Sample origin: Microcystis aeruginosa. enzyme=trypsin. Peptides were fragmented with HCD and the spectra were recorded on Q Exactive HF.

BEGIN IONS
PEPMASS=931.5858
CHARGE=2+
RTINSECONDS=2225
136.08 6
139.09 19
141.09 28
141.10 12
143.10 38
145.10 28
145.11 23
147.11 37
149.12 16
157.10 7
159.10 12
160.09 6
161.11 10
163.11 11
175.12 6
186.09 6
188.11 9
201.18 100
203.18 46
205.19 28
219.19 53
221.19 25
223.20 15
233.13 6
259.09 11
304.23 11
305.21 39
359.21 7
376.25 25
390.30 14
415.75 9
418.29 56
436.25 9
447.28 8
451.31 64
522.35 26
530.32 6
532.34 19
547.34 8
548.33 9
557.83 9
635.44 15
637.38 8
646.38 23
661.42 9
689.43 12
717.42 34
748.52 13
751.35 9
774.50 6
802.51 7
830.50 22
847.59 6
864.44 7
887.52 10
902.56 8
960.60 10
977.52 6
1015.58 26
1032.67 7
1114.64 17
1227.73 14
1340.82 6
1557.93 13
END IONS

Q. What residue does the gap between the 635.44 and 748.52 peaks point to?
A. Delta = 113.08; match: leucine or isoleucine (L/I) (residue mass 113.08).

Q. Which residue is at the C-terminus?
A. The residue is lysine (K).

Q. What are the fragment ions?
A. y1 +K[+304.2054] 451.31; y2 +A 522.35; y3 +L 635.44; y4 +L 748.52; y5 +V 847.59; y7 +GQ 1032.67; b1 +[+304.2054]-I 418.29; b2 +N 532.34; b3 +N 646.38; b4 +A 717.42; b5 +L 830.50; b6 +G 887.52; b7 +Q 1015.58; b8 +V 1114.64; b9 +L 1227.73; b10 +L 1340.82; a1 390.30; whole tag 305.21

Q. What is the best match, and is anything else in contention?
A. [+304.2054]-INNALGQVLLAK[+304.2054] (firm)

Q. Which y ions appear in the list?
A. y1, y2, y3, y4, y5 and y7.

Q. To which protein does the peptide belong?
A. Tryptophan synthase beta chain (trpB, B0JWC0), residues 109 to 120.

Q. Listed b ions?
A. b1, b2, b3, b4, b5, b6, b7, b8, b9 and b10.